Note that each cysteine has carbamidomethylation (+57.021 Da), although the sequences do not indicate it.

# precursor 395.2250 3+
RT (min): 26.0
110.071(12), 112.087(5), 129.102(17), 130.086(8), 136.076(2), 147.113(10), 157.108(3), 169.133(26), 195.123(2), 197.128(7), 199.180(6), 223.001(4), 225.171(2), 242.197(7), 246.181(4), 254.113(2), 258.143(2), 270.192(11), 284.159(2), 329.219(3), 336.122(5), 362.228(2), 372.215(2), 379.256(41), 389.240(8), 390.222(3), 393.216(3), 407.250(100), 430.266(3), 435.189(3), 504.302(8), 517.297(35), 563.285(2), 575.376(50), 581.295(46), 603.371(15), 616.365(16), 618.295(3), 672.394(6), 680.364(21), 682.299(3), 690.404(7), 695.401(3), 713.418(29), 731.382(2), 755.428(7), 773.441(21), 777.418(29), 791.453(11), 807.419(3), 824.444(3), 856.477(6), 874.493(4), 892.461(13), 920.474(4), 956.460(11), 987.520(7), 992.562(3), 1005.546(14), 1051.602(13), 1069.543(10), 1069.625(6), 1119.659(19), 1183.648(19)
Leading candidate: RIHPVSTM[Oxidation]VK
P(correct): 99%
Theoretical neutral mass: 1182.6543 Da
Mass error: -1.0 ppm
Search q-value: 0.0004
Source protein: L-lactate dehydrogenase B chain (LDHB, P07195)
Protein positions: 270-279
Taxon: Homo sapiens
Order taken from the database: R1-I2
Peak assignments: 110.071: imm. H; 112.087: imm. R-NH3; 129.102: y1-H2O+; 130.086: y1-NH3+; 147.113: y1+; 169.133: int(PV-CO); 195.123: b3-H2O++; 197.128: int(PV); 242.197: a2+; 246.181: y2+; 270.192: b2+; 284.159: int(PVS); 329.219: y3-CH4SO+; 336.122: int(STM[Oxidation]); 379.256: a3+; 389.240: b3-H2O+; 390.222: b3-NH3+; 393.216: y3+; 407.250: b3+; 430.266: y4-CH4SO+; 435.189: int(VSTM[Oxidation]); 504.302: b4+; 517.297: y5-CH4SO+; 563.285: y5-H2O+; 575.376: a5+; 581.295: y5+; 603.371: b5+; 616.365: y6-CH4SO+; 672.394: b6-H2O+; 680.364: y6+; 690.404: b6+; 713.418: y7-CH4SO+; 773.441: b7-H2O+; 777.418: y7+; 791.453: b7+; 874.493: b8-CH4SO+; 920.474: b8-H2O+

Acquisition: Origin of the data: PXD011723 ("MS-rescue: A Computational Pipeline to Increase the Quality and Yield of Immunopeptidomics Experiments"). The biological material was derived from Homo sapiens. Sample conditions: strain: Jurkat; material: cells; health: T-cell acute lymphoblastic leukemia; treatment: lysis with Triton X-100; dose: 0.113% (w/v); detergent concentration: high relative to critical micelle concentration; extract: HLA class I immunoprecipitation (W6/32); fraction: pooled odd fractions. A protease was not used on the sample before the peptides were measured. Measurements were performed with Orbitrap Fusion Lumos as the instrument.